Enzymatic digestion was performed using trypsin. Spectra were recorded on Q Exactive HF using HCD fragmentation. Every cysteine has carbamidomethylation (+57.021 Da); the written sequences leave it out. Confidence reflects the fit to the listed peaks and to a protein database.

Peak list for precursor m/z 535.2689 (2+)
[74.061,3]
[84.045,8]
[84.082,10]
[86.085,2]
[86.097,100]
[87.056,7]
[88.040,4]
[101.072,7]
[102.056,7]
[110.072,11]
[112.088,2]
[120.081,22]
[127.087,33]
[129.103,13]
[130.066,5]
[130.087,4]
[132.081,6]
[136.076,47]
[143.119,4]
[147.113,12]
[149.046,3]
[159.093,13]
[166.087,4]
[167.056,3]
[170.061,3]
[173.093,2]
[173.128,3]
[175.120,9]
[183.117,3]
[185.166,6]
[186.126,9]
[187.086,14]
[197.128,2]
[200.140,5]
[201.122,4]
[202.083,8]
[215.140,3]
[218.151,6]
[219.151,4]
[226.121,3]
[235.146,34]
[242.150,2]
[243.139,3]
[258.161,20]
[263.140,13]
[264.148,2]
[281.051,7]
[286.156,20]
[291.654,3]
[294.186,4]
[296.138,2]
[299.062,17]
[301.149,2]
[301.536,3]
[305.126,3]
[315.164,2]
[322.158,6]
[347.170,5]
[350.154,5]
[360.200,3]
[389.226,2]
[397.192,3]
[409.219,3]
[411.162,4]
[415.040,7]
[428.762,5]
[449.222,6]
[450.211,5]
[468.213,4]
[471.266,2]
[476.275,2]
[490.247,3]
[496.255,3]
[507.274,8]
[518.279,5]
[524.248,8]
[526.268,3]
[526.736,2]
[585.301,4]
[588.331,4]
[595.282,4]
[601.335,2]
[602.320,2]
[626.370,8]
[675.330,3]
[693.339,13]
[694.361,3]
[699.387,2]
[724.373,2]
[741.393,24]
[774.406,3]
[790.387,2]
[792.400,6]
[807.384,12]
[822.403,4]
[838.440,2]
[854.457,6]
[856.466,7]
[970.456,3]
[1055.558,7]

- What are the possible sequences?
  VYNWFANR (confident, 99%)

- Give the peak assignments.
  y1 = 175.120; y3 = 360.200; y4 = 507.274; y5 = 693.339; y5^2 = 347.170; y6 = 807.384; y7 = 970.456; b2 = 263.140; y4-NH3 = 490.247; a2 = 235.146; prec-H2O^2 = 526.268; immonium N = 87.056; immonium R-NH3 = 112.088; immonium F = 120.081; immonium Y = 136.076; immonium W = 159.093

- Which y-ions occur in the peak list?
  y1, y3, y4, y5, y6 and y7.